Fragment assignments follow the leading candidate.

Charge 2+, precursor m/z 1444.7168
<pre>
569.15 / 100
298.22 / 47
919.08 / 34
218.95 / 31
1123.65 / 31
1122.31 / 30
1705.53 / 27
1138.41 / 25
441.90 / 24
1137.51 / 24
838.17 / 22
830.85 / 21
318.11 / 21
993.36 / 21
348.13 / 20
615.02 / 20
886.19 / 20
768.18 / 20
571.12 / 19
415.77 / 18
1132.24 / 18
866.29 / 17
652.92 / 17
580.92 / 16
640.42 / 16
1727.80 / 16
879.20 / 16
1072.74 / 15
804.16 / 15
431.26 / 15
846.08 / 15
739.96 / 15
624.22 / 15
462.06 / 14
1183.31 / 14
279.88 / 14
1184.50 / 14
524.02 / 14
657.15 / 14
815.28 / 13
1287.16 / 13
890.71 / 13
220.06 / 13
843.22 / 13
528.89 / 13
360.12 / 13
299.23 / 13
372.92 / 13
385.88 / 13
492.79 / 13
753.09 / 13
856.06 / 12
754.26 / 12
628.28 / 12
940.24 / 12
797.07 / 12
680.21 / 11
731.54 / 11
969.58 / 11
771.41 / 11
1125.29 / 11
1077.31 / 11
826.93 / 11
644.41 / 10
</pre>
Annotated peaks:
y5	644.41
y7	846.08
y8	993.36
y9	1122.31
y14	1705.53
y19^2	1137.51
b2	218.95
b3	318.11
b6	615.02
b11	1183.31
Sequences that fit:
- AFVPISPEGWVPFNPQEFSDLNELR | good
Formula: C135H194N32O39 | Mass error: +0.3 ppm | Backbone bonds with an ion: 8 of 24 | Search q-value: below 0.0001 | Protein's organism: Drosophila melanogaster | Precursor neutral mass: 2887.419 Da

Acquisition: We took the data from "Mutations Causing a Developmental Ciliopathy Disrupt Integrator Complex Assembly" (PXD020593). The study covers Drosophila melanogaster and Homo sapiens. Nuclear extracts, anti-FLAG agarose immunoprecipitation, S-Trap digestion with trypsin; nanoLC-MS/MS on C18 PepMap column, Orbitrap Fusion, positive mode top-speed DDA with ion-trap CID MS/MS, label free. Sample details: strain: S2. Digest: trypsin. Instrument: Orbitrap Fusion. Low-resolution MS/MS; allow 0.5 m/z on fragment masses.